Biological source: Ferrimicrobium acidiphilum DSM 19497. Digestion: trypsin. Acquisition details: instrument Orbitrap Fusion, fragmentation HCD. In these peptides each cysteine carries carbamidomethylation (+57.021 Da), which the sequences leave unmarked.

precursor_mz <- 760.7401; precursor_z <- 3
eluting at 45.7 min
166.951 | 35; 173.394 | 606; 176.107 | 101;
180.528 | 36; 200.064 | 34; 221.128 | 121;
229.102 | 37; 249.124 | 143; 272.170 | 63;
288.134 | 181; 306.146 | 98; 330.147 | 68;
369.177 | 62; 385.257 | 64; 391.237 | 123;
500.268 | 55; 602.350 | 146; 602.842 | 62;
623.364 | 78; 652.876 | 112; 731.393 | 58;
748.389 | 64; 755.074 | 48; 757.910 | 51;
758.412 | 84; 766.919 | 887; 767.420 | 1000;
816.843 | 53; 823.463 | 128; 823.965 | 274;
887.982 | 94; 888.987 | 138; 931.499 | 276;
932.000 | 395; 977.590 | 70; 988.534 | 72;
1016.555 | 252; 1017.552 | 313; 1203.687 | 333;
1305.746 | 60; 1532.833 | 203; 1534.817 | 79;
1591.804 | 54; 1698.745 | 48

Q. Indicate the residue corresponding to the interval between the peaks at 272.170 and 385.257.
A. Peak-to-peak difference 113.087; matches leucine or isoleucine (L/I), residue mass 113.084.

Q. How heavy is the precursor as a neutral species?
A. A neutral mass of 2279.198 Da follows from (m/z − 1.00728) × 3.

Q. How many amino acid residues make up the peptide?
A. 20 residues in total.

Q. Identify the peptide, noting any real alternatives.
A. FTGLSELPMTPQ(deam)QLLTHLPR
Reliability: 0.90

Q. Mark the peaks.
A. 272.170 y2; 385.257 y3; 623.364 y5; 977.590 y8; 1203.687 y10; 602.350 y10²⁺; 652.876 y11²⁺; 1532.833 y13; 766.919 y13²⁺; 823.463 y14²⁺; 887.982 y15²⁺; 931.499 y16²⁺; 1016.555 y18²⁺; 249.124 b2; 306.146 b3; 748.389 b7; 757.910 y13-H2O²⁺; 758.412 y13-NH3²⁺; 288.134 b3-H2O; 221.128 a2; 755.074 parent-NH3³⁺; 229.102 internal PM; 330.147 internal PMT; 767.420 y13²⁺ isotope; 932.000 y16²⁺ isotope

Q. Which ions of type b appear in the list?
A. b2, b3 and b7.

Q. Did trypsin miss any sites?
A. No.